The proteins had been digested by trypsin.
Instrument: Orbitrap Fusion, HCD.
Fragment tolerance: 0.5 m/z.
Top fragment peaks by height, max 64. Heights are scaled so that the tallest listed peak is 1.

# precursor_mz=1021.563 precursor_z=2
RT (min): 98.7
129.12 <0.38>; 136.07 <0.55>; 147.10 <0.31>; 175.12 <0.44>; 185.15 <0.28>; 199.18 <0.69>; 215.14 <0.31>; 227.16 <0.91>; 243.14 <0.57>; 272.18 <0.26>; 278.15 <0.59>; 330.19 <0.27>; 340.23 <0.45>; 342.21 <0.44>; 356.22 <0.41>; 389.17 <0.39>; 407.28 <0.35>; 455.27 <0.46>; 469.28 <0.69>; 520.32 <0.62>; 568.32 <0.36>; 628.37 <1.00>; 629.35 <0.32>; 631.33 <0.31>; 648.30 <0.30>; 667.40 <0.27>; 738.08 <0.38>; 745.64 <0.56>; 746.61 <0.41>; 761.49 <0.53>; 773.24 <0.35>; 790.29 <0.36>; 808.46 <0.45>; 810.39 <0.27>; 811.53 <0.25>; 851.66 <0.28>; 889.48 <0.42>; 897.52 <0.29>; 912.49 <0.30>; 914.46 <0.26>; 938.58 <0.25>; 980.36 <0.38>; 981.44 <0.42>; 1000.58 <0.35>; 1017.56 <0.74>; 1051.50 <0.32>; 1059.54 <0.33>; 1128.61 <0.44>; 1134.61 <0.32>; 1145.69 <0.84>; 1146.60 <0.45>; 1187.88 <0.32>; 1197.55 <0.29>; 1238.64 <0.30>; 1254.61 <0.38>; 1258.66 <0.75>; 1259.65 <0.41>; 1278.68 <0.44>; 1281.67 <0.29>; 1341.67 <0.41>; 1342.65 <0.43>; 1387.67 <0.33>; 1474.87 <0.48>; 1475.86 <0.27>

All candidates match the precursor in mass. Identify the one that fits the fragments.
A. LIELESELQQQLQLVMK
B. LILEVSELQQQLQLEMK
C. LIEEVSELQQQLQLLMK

Answer: B

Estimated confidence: high
Matched peaks: b2 (227.16), y9 (1145.69), y10 (1258.66), y8 (1017.56), a2 (199.18), b4 (469.28), y4 (520.32), y2 (278.15), y6 (761.49), y12 (1474.87), y9 13C (1146.60), b3 (340.23), y7 (889.48), y10 13C (1259.65), y12²⁺ (738.08), y1-H2O (129.12), b5 (568.32), y3 (407.28), y11 (1387.67), y1 (147.10), y5 (648.30), b8 (897.52), b11 (1281.67), y12 13C (1475.86)